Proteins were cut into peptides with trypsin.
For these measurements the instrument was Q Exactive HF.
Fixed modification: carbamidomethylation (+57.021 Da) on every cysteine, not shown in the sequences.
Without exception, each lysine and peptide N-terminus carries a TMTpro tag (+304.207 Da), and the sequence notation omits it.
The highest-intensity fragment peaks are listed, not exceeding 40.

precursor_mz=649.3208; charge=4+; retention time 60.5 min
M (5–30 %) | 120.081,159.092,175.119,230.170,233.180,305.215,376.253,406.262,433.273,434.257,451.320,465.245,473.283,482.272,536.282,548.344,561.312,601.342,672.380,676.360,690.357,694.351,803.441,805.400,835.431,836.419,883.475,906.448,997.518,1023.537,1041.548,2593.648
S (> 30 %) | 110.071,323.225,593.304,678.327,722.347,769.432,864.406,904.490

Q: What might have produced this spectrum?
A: CQEILSVDCSTNNPAQANLR, 99%

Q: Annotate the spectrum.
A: {"175.119": "y1", "305.215": "cleaved tag", "465.245": "b1", "473.283": "y4", "593.304": "b2", "601.342": "y5", "672.380": "y6", "694.351": "a3", "722.347": "b3", "769.432": "y7", "835.431": "b4", "883.475": "y8", "997.518": "y9"}

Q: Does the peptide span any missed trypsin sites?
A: Count: 0.